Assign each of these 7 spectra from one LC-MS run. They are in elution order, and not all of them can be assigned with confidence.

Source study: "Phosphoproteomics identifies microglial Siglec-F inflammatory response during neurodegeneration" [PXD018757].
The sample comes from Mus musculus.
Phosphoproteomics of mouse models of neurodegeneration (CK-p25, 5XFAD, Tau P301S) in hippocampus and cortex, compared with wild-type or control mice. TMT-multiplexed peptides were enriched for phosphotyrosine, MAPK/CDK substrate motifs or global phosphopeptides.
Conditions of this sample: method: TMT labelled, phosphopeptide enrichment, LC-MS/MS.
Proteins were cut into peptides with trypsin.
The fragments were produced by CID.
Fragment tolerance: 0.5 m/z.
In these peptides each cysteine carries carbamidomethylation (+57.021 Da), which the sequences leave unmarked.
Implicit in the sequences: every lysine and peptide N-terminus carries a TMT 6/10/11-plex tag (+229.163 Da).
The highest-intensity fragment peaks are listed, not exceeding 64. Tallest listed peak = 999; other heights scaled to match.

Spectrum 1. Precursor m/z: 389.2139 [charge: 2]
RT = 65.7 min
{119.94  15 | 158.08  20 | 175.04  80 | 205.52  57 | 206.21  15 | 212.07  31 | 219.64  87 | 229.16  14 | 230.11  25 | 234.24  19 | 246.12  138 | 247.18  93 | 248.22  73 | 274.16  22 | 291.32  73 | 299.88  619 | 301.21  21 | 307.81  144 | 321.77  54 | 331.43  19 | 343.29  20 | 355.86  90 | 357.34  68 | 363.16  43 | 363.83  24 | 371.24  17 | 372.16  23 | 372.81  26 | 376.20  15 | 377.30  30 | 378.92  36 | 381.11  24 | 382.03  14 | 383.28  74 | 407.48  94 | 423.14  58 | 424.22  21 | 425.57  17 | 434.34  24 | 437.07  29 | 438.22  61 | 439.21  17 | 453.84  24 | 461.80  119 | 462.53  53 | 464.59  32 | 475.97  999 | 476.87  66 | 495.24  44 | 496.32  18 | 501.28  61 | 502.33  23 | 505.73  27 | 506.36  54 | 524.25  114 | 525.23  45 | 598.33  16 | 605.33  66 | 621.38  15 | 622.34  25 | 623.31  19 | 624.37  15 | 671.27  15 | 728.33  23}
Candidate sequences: no peptide assigned
Measured neutral mass: 776.413 Da

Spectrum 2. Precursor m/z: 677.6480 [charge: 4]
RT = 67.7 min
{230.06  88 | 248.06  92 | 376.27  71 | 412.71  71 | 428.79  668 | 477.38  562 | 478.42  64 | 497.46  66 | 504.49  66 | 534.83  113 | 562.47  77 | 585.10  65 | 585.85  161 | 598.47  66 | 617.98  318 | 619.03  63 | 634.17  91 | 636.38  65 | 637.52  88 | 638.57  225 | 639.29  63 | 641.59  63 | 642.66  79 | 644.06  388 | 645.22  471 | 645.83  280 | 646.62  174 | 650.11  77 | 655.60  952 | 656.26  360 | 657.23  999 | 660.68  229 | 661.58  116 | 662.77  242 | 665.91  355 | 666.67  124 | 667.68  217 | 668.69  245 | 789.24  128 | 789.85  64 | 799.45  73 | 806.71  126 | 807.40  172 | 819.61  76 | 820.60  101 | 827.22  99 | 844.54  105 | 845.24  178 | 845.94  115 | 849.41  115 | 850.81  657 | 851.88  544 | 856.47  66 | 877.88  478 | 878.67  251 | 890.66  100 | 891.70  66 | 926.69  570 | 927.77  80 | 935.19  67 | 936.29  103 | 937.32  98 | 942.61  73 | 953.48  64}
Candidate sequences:
#1 GKPDVVVKEDEEYKR, probability 0.90
PTMs: only the fixed ones; Calculated mass: 2706.5728 Da; Bonds covered: 4 of 14; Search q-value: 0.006; Measured neutral mass: 2706.563 Da
Assignments: y(4)^2 (412.71), y(5) (953.48), y(5)^2 (477.38), y(6)^2 (534.83), y(11)^2 (926.69), y(11)^3 (617.98), b(4) (856.47), b(4)^2 (428.79), b(9)^2 (820.60), b(10)^2 (877.88), b(10)^3 (585.85), b(11)^2 (942.61), y(4)-NH3 (807.40)

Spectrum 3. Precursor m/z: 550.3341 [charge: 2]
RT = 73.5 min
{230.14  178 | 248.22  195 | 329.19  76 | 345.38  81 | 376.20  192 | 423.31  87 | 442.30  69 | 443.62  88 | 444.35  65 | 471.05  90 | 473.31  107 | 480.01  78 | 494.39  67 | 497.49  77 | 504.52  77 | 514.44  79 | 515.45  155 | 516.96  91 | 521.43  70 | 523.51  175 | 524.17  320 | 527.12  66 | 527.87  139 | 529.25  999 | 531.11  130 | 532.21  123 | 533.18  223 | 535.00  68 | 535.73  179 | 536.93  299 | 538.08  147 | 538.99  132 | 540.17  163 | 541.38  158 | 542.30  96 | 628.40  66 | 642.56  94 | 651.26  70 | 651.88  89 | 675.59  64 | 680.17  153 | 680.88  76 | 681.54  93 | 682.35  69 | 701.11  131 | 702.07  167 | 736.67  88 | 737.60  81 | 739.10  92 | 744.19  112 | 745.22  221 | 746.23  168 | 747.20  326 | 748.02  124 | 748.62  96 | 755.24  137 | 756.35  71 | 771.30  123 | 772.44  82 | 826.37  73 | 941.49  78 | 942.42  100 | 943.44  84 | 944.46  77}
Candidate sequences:
#1 VLSPEAVR, probability 0.40
Measured neutral mass: 1098.654 Da
Assignments: y(3) (345.38), y(7) (771.30), b(1) (329.19), b(2) (442.30), b(3) (529.25), b(6) (826.37)

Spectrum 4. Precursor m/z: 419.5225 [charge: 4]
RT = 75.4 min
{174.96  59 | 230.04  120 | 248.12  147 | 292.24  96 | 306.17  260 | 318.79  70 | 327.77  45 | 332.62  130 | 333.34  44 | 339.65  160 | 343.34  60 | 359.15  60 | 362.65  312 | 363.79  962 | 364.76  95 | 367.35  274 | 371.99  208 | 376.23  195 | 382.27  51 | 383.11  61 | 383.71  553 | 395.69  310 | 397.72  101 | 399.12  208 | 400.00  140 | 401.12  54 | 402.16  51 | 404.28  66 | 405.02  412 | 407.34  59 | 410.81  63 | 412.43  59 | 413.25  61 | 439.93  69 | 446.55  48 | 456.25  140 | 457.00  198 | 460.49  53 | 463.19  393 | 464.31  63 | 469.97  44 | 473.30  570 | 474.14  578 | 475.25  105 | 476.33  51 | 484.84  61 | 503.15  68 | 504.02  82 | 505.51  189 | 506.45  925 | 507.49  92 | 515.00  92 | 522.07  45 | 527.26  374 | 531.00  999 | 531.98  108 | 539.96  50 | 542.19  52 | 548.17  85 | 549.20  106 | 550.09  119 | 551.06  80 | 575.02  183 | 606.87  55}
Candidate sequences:
#1 LLAHVRPPVSK, probability 0.90
PTMs: only the fixed ones; Calculated mass: 1674.0710 Da; Bonds covered: 6 of 10; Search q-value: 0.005; Measured neutral mass: 1674.061 Da
Assignments: y(1) (376.23), y(2) (463.19), y(6)^2 (457.00), y(7)^2 (506.45), y(8)^2 (575.02), y(8)^3 (383.71), b(2) (456.25), b(3) (527.26), b(4)^2 (332.62), b(5)^2 (382.27), b(9)^2 (606.87), b(9)^3 (405.02), y(2)+i (464.31)

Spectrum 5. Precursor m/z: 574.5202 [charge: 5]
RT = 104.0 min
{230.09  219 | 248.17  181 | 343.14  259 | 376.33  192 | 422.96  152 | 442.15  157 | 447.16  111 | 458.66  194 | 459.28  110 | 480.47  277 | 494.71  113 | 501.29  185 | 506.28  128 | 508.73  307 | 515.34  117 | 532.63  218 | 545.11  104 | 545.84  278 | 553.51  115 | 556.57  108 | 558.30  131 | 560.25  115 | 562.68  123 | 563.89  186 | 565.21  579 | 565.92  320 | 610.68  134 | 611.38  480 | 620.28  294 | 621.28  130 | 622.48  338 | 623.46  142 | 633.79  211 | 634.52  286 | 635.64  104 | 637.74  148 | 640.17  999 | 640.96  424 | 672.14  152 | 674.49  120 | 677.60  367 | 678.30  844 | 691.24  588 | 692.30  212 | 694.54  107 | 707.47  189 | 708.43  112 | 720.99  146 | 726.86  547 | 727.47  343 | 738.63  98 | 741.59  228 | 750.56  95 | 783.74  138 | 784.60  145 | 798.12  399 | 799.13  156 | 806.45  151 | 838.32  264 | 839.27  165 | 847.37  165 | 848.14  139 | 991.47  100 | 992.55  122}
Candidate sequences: not identified
Measured neutral mass: 2867.565 Da

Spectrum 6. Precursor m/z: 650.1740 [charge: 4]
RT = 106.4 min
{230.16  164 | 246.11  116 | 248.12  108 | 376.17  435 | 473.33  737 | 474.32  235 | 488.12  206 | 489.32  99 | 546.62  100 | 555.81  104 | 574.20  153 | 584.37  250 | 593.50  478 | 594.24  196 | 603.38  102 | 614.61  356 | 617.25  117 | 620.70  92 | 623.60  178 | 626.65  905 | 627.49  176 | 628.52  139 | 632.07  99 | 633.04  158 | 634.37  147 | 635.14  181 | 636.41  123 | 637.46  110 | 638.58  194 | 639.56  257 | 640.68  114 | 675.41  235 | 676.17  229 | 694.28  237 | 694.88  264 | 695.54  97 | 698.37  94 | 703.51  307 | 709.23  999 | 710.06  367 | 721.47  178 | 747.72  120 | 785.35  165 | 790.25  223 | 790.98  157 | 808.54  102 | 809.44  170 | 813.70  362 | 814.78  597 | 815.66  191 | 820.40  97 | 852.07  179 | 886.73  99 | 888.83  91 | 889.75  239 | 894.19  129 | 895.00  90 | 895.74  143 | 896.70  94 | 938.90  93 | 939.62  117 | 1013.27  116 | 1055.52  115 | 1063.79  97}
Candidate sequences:
#1 QILLPFRKPLIVFTPK, probability 0.85
PTMs: only the fixed ones; Calculated mass: 2596.6805 Da; Bonds covered: 6 of 15; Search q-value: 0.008; Measured neutral mass: 2596.667 Da
Assignments: y(1) (376.17), y(2) (473.33), y(3) (574.20), y(4) (721.47), y(5) (820.40), b(3) (584.37), b(11)^2 (889.75), b(11)^3 (593.50), b(12)^3 (626.65), b(14)^3 (709.23), y(2)+i (474.32)

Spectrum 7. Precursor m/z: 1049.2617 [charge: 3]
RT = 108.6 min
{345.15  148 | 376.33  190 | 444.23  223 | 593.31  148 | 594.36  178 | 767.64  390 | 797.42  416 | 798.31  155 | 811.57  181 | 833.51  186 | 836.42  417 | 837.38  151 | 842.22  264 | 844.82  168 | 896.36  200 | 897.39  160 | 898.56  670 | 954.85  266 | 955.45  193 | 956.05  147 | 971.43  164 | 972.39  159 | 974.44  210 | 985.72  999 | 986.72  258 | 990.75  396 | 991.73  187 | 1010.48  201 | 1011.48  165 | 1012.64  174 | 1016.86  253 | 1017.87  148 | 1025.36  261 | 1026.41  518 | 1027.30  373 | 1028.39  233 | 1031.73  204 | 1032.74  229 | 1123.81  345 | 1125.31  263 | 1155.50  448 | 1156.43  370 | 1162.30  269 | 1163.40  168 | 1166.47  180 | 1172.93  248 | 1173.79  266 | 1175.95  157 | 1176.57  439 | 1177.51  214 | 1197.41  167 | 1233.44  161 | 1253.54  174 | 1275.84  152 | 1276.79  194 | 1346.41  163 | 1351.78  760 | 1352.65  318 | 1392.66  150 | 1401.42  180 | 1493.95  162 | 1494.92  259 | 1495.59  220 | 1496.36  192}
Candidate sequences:
#1 DVPVGSIICITVEKPQDIEAFK, probability 0.90
PTMs: only the fixed ones; Calculated mass: 3144.7713 Da; Bonds covered: 9 of 21; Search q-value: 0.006; Measured neutral mass: 3144.763 Da
Assignments: y(1) (376.33), y(3) (594.36), y(5) (836.42), y(8) (1176.57), y(9)^2 (767.64), y(15)^2 (1125.31), y(20)^2 (1351.78), y(21)^2 (1401.42), b(1) (345.15), b(2) (444.23), b(8) (1010.48), b(14)^2 (985.72), b(17)^2 (1155.50), b(19)^2 (1276.79), y(5)+i (837.38), b(8)+i (1011.48), y(8)+i (1177.51)